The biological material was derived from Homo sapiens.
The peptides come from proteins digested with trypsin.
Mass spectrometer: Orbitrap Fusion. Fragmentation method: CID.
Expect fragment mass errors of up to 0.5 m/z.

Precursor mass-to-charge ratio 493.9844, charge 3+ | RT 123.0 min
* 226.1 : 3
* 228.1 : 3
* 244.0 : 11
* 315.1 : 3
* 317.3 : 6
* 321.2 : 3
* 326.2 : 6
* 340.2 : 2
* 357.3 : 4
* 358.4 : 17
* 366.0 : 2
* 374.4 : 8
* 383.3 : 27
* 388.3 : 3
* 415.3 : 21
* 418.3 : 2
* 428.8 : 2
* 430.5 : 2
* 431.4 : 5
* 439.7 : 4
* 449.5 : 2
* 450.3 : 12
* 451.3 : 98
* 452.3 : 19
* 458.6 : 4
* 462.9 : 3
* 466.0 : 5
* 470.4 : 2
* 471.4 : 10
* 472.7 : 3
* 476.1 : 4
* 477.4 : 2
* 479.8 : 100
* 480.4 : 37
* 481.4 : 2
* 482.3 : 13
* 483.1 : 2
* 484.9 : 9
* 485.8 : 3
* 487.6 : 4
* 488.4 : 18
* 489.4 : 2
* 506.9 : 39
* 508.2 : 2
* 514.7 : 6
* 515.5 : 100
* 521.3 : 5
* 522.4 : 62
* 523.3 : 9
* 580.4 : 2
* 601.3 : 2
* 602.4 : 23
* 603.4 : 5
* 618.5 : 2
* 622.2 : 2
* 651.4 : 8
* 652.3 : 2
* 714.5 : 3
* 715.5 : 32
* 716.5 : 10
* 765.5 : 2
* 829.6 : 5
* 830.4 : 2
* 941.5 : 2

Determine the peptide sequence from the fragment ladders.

The neutral mass of the precursor (m/z 493.9844, 3+) is 1478.931 Da.

With water plus a proton (19.018) as the starting point, the y ladder from the C-terminus reads:
y1 451.3: +432.3 = K(+304.21)
y2 522.4: +71.1 = A
y3 651.4: +129.0 = E
y4 765.5: +114.1 = N
How far from the last y ion to MH+? 714.4 = an unresolved gap

b-ion series, N-terminus onward, starting at 1.007 (a proton):
b1 418.3: +417.3 = L/I with the terminal +304.21
b3 602.4: +184.1 = possibly A + L/I, or P + S
b4 715.5: +113.1 = L/I
b5 829.6: +114.1 = N
Last b -> MH+ - H2O (whole peptide): 632.3 = an unresolved gap

The steps fix [TMTpro]-L[184.1]LNEAK[TMTpro], where a mass stands for residues that they leave open. L stands for leucine or isoleucine, which have the same mass.

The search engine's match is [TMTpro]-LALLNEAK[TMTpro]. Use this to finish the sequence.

Gap 184.1 -> AL (184.121)
The peptide's calculated mass is 1478.932 Da.

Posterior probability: 0.99
Peak annotations: 451.3 y1+, 226.1 y1++, 522.4 y2+, 651.4 y3+, 326.2 y3++, 765.5 y4+, 383.3 y4++, 439.7 y5++, 418.3 b1+, 602.4 b3+, 715.5 b4+, 358.4 b4++, 829.6 b5+, 415.3 b5++, 479.8 b6++, 515.5 b7++, 452.3 y1+ isotope, 523.3 y2+ isotope, 603.4 b3+ isotope, 652.3 y3+ isotope, 716.5 b4+ isotope, 830.4 b5+ isotope